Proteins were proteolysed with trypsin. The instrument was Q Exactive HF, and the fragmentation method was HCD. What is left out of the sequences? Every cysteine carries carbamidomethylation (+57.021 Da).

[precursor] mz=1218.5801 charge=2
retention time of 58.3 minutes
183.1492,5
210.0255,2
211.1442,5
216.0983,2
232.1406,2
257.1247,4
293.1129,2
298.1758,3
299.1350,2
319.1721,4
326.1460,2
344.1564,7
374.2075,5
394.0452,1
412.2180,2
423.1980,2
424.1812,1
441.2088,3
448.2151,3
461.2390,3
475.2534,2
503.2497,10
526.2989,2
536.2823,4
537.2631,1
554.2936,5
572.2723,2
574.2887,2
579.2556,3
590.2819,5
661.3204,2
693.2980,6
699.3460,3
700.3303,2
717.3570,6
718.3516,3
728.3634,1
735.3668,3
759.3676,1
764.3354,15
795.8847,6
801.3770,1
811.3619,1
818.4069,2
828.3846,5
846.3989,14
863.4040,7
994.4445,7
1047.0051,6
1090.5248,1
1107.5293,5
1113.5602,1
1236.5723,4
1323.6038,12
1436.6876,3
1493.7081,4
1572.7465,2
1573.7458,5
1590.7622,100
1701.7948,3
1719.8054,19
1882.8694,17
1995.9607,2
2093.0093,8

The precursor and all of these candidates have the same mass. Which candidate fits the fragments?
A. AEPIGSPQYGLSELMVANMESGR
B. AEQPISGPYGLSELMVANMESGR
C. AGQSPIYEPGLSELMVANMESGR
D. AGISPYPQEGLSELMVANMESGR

Select C (AGQSPIYEPGLSELMVANMESGR). Ion types: b and y; matched: 15 for A, 15 for B, 29 for C and 15 for D.

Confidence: 0.99
Matched peaks: y(2) 232.1406, y(3) 319.1721, y(4) 448.2151, y(5) 579.2556, y(6) 693.2980, y(7) 764.3354, y(8) 863.4040, y(9) 994.4445, y(10) 1107.5293, y(11) 1236.5723, y(12) 1323.6038, y(13) 1436.6876, y(14) 1493.7081, y(15) 1590.7622, y(15)^2 795.8847, y(16) 1719.8054, y(17) 1882.8694, y(18) 1995.9607, y(19) 2093.0093, y(19)^2 1047.0051, y(20)^2 1090.5248, b(3) 257.1247, b(4) 344.1564, b(5) 441.2088, b(6) 554.2936, b(7) 717.3570, b(8) 846.3989, b(11) 1113.5602, b(15) 1573.7458, y(15)-18 1572.7465, y(16)-18 1701.7948, b(4)-18 326.1460, b(5)-18 423.1980, b(5)-17 424.1812, b(6)-18 536.2823, b(6)-17 537.2631, b(7)-18 699.3460, b(7)-17 700.3303, b(8)-18 828.3846, a(6) 526.2989, a(8) 818.4069, PI-28 internal 183.1492, PI internal 211.1442, QS internal 216.0983, YE internal 293.1129, SPI internal 298.1758, PIY internal 374.2075, SPIY internal 461.2390, PIYE internal 503.2497